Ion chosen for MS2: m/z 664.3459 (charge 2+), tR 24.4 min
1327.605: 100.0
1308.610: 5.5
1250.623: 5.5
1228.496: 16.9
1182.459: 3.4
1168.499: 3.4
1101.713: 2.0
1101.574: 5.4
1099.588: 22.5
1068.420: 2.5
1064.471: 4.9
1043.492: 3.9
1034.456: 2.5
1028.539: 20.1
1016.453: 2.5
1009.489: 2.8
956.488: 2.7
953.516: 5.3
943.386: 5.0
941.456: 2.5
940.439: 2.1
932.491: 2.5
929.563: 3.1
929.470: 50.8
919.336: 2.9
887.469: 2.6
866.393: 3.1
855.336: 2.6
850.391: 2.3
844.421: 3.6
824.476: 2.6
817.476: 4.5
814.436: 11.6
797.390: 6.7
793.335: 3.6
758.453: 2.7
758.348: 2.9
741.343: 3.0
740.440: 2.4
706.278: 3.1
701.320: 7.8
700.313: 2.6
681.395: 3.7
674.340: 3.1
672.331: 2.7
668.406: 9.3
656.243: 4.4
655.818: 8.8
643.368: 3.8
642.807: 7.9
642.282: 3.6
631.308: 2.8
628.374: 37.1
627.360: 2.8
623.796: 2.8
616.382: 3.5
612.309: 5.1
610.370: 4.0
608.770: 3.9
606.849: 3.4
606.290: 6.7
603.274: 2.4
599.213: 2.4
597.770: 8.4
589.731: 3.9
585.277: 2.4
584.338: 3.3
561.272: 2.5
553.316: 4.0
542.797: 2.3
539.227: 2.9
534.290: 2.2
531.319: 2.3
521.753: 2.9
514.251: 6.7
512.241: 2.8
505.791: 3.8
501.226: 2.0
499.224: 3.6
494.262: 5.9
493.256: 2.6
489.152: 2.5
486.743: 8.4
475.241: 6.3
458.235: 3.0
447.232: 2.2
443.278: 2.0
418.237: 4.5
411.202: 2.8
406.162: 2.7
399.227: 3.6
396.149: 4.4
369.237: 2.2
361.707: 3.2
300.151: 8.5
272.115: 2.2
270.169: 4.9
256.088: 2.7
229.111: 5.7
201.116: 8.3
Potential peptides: {"DIAVDGEPLGRVS": "99%"}
Modifications: none | Calculated monoisotopic mass: 1326.6779 Da | Bonds covered: 7 of 12 | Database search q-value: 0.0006 | Peptide ends: one end was not made by the enzyme | Order taken from the database: D1-I2, G6-E7, G10-S13
Identified fragments: 418.237 y4; 531.319 y5; 628.374 y6; 814.436 y8; 929.470 y9; 1028.539 y10; 1099.588 y11; 300.151 b3; 399.227 b4; 514.251 b5; 700.313 b7; 610.370 y6-18

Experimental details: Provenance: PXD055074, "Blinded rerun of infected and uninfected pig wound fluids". This sample is of Sus scrofa domesticus origin. The sample: material: wound fluid from dressing; time: 24 hours post infection (day 1); extract: endogenous peptides (30 kDa filtrate). Enzyme used for proteolysis: trypsin. Run on timsTOF HT.